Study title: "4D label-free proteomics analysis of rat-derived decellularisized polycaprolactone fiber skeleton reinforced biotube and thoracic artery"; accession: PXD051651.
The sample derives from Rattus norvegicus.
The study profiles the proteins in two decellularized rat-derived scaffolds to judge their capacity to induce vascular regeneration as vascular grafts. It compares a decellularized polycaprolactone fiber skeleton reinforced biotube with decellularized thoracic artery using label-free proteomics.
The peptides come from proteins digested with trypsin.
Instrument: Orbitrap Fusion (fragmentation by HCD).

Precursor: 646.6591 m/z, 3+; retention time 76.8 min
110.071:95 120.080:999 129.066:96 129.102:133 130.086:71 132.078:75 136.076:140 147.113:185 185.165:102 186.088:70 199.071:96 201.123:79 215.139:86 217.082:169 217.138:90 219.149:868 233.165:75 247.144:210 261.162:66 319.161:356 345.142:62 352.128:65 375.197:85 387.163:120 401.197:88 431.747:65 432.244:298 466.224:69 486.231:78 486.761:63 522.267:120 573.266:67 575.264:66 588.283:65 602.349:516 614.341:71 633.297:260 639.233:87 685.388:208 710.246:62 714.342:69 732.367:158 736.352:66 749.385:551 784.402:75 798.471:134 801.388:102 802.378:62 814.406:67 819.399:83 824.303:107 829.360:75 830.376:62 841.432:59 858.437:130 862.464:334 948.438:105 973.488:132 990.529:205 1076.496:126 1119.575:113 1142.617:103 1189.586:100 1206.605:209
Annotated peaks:
- 147.11: y1
- 319.16: y3
- 432.24: y4
- 602.35: y6
- 749.39: y7
- 375.20: y7^2+
- 862.46: y8
- 990.53: y9
- 1119.58: y10
- 1206.61: y11
- 247.14: b2
- 633.30: b7
- 732.37: b8
- 819.40: b9
- 948.44: b10
- 1076.50: b11
- 1189.59: b12
- 129.10: y1-H2O
- 130.09: y1-NH3
- 685.39: y7-CH4SO
- 798.47: y8-CH4SO
- 486.76: y9-H2O^2+
- 801.39: b9-H2O
- 802.38: b9-NH3
- 219.15: a2
- 186.09: internal GQ
- 199.07: internal SE-H2O
- 217.08: internal SE
- 345.14: internal SEQ
- 120.08: immonium F
Best candidate: FVGGSGQVSEQIM(+15.99)GLLGDK, 0.99
Modifications: oxidation on M13; Formula: C83H136N22O29S; Calculated mass: 1936.9564 Da; Explained intensity: 71%; Bond coverage: 11 of 18; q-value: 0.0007; Source protein: Amine oxidase [flavin-containing] A (Maoa, P21396); Species: Rattus norvegicus; Stretches of unproven order: F1-V2, G3-Q7, G14-L15, G17-D18